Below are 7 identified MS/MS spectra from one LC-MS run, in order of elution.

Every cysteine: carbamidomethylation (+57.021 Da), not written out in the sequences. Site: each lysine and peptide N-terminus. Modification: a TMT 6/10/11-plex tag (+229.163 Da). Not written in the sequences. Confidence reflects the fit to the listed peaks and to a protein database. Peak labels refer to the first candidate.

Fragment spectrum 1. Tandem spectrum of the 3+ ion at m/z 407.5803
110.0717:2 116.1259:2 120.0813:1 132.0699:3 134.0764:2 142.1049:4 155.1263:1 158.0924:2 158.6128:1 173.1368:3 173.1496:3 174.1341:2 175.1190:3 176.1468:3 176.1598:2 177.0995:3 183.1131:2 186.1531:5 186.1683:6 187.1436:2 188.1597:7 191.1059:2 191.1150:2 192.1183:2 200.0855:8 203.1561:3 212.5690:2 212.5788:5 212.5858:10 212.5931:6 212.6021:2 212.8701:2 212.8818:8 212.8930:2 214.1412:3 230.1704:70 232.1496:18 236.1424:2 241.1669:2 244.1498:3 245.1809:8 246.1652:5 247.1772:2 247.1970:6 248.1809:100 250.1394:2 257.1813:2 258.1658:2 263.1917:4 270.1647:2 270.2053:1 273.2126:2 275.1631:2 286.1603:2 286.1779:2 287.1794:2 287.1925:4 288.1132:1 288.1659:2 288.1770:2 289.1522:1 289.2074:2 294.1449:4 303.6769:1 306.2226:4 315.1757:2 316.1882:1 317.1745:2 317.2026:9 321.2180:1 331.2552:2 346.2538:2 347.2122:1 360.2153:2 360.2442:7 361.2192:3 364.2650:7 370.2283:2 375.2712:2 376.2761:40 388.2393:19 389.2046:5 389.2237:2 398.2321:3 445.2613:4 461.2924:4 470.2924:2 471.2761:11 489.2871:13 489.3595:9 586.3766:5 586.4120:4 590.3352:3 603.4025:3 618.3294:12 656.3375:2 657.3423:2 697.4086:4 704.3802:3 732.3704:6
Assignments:
376.2761: y_1
489.3595: y_2
245.1809: y_2 2+
603.4025: y_3
317.2026: b_1
388.2393: b_2
489.2871: b_3
618.3294: b_4
732.3704: b_5
586.3766: y_3-NH3
370.2283: b_2-H2O
471.2761: b_3-H2O
289.2074: a_1
360.2442: a_2
461.2924: a_3
590.3352: a_4
704.3802: a_5
230.1704: tag ion
Call: SATENLK
Estimated confidence: confident, 99%
Modifications: only the fixed ones
Calculated mass: 1219.7178 Da
Cleavages seen: 6 of 6
Protein: D-fructose 1,6-bisphosphatase class 2/sedoheptulose 1,7-bisphosphatase (Synpcc7942_0505, Q31QY2)
Protein positions: 150-156
Measured neutral mass: 1219.719 Da
Order not fixed by the main ion series: none

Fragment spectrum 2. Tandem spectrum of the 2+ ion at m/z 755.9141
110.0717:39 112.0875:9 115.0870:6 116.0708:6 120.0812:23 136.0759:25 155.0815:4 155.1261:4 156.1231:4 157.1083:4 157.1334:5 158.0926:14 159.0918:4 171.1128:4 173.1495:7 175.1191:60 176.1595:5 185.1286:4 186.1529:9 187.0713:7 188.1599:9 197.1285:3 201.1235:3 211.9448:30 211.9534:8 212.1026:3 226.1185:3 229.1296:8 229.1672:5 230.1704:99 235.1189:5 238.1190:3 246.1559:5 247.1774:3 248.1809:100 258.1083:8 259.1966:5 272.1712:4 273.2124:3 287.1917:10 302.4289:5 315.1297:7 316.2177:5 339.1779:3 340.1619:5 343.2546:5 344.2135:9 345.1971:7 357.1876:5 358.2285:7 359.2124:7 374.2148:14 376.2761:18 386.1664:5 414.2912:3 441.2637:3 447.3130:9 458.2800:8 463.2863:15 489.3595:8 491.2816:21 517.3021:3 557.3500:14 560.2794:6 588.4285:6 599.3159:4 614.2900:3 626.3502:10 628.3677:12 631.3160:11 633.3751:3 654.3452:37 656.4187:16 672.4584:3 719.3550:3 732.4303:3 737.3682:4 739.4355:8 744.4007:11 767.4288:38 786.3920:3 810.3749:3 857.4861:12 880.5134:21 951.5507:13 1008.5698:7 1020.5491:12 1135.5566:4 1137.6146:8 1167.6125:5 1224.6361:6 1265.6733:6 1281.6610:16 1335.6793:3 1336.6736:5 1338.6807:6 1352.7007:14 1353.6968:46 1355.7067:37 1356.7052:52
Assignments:
175.1191: y_1
246.1559: y_2
374.2148: y_3
560.2794: y_5
631.3160: y_6
744.4007: y_7
857.4861: y_8
1020.5491: y_9
1167.6125: y_10
1224.6361: y_11
287.1917: b_1
344.2135: b_2
491.2816: b_3
654.3452: b_4
767.4288: b_5
880.5134: b_6
951.5507: b_7
1008.5698: b_8
1137.6146: b_9
1265.6733: b_10
157.1083: y_1-H2O
158.0926: y_1-NH3
229.1296: y_2-NH3
357.1876: y_3-NH3
614.2900: y_6-NH3
259.1966: a_1
316.2177: a_2
463.2863: a_3
626.3502: a_4
739.4355: a_5
258.1083: int AGE
315.1297: int GEQ
386.1664: int AGEQ
112.0875: immonium R-NH3
120.0812: immonium F
136.0759: immonium Y
230.1704: tag ion
Call: GGFYILAGEQAR
Estimated confidence: confident, 99%
Modifications: only the fixed ones
Calculated mass: 1509.8143 Da
Cleavages seen: 11 of 11
Measured neutral mass: 1509.814 Da
Order not fixed by the main ion series: none

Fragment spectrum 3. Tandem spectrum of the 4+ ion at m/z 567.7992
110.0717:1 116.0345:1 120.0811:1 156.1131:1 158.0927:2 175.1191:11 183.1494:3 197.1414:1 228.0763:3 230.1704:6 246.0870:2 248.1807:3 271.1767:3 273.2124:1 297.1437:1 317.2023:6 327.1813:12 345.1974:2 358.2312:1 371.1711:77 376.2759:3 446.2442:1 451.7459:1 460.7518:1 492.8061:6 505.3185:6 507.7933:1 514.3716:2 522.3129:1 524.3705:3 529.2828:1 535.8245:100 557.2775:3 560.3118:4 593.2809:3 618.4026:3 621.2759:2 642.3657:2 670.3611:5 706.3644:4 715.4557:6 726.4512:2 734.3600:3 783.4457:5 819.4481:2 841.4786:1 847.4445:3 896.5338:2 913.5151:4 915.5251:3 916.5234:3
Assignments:
376.2759: y_1
505.3185: y_2
618.4026: y_3
715.4557: y_4
358.2312: y_4 2+
317.2023: b_1
446.2442: b_2
593.2809: b_3
706.3644: b_4
819.4481: b_5
529.2828: b_3-CH4SO
642.3657: b_4-CH4SO
230.1704: tag ion
Call: SEM[Oxidation]LLTMADCGVPIEK
Estimated confidence: fairly confident, 90%
Modifications: oxidation on M3
Calculated mass: 2267.1617 Da
Cleavages seen: 9 of 15
Measured neutral mass: 2267.168 Da
Order not fixed by the main ion series: T6-V12
Likely co-fragmented peptide: DM[Oxidation]EIILR, 2+, precursor 567.82. Ions: y_1 175.1191, y_4 514.3716, b_3 621.2759, b_4 734.3600, b_5 847.4445

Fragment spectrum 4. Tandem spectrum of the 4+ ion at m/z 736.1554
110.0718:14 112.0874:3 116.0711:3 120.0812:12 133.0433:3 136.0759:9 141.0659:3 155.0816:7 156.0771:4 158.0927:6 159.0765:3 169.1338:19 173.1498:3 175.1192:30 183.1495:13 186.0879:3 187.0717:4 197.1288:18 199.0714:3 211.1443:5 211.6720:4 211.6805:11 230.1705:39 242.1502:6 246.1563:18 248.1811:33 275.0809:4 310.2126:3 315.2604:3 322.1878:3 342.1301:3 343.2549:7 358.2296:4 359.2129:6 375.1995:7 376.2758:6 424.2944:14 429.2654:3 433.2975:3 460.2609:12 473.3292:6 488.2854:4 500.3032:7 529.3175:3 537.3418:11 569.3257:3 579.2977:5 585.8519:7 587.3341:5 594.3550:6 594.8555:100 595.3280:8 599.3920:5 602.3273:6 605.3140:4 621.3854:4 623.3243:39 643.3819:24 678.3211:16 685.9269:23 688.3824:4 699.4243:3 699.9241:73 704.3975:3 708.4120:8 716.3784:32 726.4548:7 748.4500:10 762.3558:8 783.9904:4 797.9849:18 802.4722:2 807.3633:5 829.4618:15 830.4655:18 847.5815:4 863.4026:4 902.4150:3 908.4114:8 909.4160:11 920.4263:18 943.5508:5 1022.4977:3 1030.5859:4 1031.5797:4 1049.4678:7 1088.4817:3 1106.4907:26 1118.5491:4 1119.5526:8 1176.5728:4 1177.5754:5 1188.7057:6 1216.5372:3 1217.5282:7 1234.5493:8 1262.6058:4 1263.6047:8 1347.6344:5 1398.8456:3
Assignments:
175.1192: y_1
246.1563: y_2
375.1995: y_3
488.2854: y_4
602.3273: y_5
762.3558: y_6
863.4026: y_7
920.4263: y_8
1049.4678: y_9
1106.4907: y_10
1234.5493: y_11
1347.6344: y_12
343.2549: b_1
847.5815: b_3
424.2944: b_3 2+
537.3418: b_5 2+
1188.7057: b_6
594.8555: b_6 2+
643.3819: b_7 2+
1398.8456: b_8
699.9241: b_8 2+
748.4500: b_9 2+
797.9849: b_10 2+
158.0927: y_1-NH3
902.4150: y_8-H2O
1088.4817: y_10-H2O
1216.5372: y_11-H2O
1217.5282: y_11-NH3
585.8519: b_6-H2O 2+
1031.5797: b_15-NH3 2+
315.2604: a_1
141.0659: int GT-H2O
159.0765: int GT
169.1338: int PV-CO
183.1495: int PL-CO
186.0879: int QG
187.0717: int GE
197.1288: int PV
211.1443: int PL
242.1502: int LQ
275.0809: int CN
310.2126: int LPV
342.1301: int PED
112.0874: immonium R-NH3
120.0812: immonium F
133.0433: immonium C(cam)
230.1705: tag ion
Call: IFKPEDPLPVLQGEGTCNLEAR
Estimated confidence: confident, 99%
Modifications: only the fixed ones
Calculated mass: 2940.5785 Da
Cleavages seen: 19 of 21
Measured neutral mass: 2940.592 Da
Order not fixed by the main ion series: F2-K3, P4-E5
Likely co-fragmented peptide: QAASEILSGPITEPFSGDR, 3+, precursor 735.39. Ions: b_2 429.2654, b_3 500.3032, b_4 587.3341, y_6 678.3211, b_5 716.3784, y_7 807.3633, b_6 829.4618, y_8 908.4114, y_10 1118.5491, y_12 1262.6058

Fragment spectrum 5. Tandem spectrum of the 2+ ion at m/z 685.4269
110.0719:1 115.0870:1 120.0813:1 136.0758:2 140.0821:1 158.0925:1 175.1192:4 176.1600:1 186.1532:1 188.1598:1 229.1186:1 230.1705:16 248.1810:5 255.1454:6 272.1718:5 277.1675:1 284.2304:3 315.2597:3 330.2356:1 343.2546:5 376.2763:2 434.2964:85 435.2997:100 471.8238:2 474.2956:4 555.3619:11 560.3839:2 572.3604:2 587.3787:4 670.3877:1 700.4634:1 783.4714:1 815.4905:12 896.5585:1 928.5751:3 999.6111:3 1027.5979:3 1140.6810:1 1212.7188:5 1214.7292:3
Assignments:
175.1192: y_1
272.1718: y_2
555.3619: y_5
670.3877: y_6
783.4714: y_7
896.5585: y_8
1027.5979: y_9
343.2546: b_1
474.2956: b_2
587.3787: b_3
700.4634: b_4
815.4905: b_5
928.5751: b_6
999.6111: b_7
158.0925: y_1-NH3
255.1454: y_2-NH3
315.2597: a_1
230.1705: tag ion
Call: LMLIDIAVPR
Estimated confidence: confident, 99%
Modifications: only the fixed ones
Calculated mass: 1368.8366 Da
Cleavages seen: 9 of 9
Protein: Glutamyl-tRNA reductase (hemA, Q31QY3)
Protein positions: 284-293
Measured neutral mass: 1368.839 Da
Order not fixed by the main ion series: none

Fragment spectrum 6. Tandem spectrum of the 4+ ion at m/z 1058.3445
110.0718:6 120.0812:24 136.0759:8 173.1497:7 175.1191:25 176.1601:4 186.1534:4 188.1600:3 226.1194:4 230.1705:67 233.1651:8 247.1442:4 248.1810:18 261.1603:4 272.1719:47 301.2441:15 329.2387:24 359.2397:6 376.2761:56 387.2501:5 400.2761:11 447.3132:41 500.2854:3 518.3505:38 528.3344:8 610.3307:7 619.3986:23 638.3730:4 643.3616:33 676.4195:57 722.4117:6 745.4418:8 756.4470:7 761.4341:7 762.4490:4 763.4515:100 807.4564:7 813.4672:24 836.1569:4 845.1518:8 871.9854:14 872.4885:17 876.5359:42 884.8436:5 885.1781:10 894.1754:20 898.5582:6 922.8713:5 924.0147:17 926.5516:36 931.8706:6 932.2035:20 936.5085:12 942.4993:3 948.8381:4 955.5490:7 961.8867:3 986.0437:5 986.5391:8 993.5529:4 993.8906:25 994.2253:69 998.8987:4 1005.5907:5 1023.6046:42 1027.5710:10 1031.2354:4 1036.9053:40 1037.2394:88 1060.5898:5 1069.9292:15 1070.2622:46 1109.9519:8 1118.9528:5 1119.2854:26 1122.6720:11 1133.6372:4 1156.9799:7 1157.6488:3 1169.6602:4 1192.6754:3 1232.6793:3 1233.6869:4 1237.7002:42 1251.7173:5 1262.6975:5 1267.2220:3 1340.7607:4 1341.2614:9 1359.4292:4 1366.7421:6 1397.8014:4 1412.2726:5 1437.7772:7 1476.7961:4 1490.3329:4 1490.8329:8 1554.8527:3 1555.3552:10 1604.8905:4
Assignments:
376.2761: y_1
447.3132: y_2
518.3505: y_3
619.3986: y_4
676.4195: y_5
763.4515: y_6
876.5359: y_7
1251.7173: y_10
1366.7421: y_11
1437.7772: y_12
1192.6754: y_18 2+
329.2387: b_1
400.2761: b_2
528.3344: b_3
643.3616: b_4
756.4470: b_5
813.4672: b_6
926.5516: b_7
1023.6046: b_8
1122.6720: b_9
1237.7002: b_10
761.4341: b_12 2+
924.0147: b_15 2+
807.4564: b_18 3+
1267.2220: b_19 2+
845.1518: b_19 3+
1340.7607: b_20 2+
894.1754: b_20 3+
931.8706: b_21 3+
955.5490: b_22 3+
1490.3329: b_23 2+
993.8906: b_23 3+
1554.8527: b_24 2+
1036.9053: b_24 3+
1069.9292: b_25 3+
1118.9528: b_26 3+
745.4418: y_6-H2O
1005.5907: b_8-H2O
301.2441: a_1
898.5582: a_7
233.1651: int LF-CO
247.1442: int VF
261.1603: int LF
120.0812: immonium F
230.1705: tag ion
994.2253: b_23 3+ M+1
1037.2394: b_24 3+ M+1
1070.2622: b_25 3+ M+1
1341.2614: b_20 2+ M+1
1490.8329: b_23 2+ M+1
1555.3552: b_24 2+ M+1
Call: VAQDLGIPVDQRPIDKSELFIADEVFLSGTAAK
Estimated confidence: confident, 99%
Modifications: only the fixed ones
Calculated mass: 4229.3556 Da
Cleavages seen: 27 of 32
Protein: Branched-chain-amino-acid aminotransferase (ilvE, Q31PG0)
Protein positions: 225-257
Measured neutral mass: 4229.349 Da
Order not fixed by the main ion series: Q11-R12, P13-D15, K16-E18

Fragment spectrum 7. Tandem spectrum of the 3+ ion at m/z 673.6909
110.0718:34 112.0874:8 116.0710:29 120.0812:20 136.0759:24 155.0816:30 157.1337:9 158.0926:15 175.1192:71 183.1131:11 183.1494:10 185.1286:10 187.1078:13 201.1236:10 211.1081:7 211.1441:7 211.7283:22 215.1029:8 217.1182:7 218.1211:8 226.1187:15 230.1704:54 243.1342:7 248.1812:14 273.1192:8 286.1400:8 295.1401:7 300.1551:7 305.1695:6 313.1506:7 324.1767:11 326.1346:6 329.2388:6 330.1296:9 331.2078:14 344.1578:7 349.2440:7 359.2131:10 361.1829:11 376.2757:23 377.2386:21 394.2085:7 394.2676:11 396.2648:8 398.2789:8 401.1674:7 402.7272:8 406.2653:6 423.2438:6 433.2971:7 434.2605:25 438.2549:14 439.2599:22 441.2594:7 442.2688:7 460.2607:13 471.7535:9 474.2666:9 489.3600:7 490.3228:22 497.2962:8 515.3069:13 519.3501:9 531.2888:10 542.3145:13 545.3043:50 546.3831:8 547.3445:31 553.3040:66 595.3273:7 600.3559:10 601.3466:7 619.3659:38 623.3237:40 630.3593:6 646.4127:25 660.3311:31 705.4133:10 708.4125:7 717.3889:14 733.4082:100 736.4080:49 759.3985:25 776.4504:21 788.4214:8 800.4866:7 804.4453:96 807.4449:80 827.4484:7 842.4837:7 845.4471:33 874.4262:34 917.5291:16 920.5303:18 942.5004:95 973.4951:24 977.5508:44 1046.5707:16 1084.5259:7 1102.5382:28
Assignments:
175.1192: y_1
361.1829: y_3
474.2666: y_4
545.3043: y_5
660.3311: y_6
759.3985: y_7
874.4262: y_8
973.4951: y_9
1102.5382: y_10
377.2386: b_1
490.3228: b_2
619.3659: b_3
733.4082: b_4
804.4453: b_5
917.5291: b_6
1046.5707: b_7
158.0926: y_1-NH3
273.1192: y_2-NH3
344.1578: y_3-NH3
1084.5259: y_10-H2O
349.2440: a_1
705.4133: a_4
776.4504: a_5
286.1400: int VDA
300.1551: int DAL
330.1296: int DVD
401.1674: int DVDA
112.0874: immonium R-NH3
120.0812: immonium F
230.1704: tag ion
Call: FLENAIEVDVDALADR
Estimated confidence: confident, 99%
Modifications: only the fixed ones
Calculated mass: 2018.0523 Da
Cleavages seen: 14 of 15
Protein: Carbamoyl phosphate synthase large chain (carB, Q31QC6)
Protein positions: 777-792
Measured neutral mass: 2018.051 Da
Order not fixed by the main ion series: A14-D15
Likely co-fragmented peptide: ETYLALGVPGASVAEGVR, 3+, precursor 673.38. Ions: y_3 331.2078, b_2 460.2607, y_5 531.2888, b_3 623.3237, y_6 630.3593, y_7 717.3889, b_4 736.4080, y_8 788.4214, b_5 807.4449, y_9 845.4471, b_6 920.5303, y_10 942.5004, b_7 977.5508

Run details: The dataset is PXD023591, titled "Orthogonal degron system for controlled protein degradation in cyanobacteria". Biological source: Synechococcus elongatus PCC 7942 = FACHB-805. The sample: strain: PCC 7942; method: TMT labelling, nanoLC-MS/MS Q Exactive HF-X, HCD DDA; mixed conditions: uninduced, 2 h induced, 4 h induced degron system (3 replicates each). Cleaved with trypsin.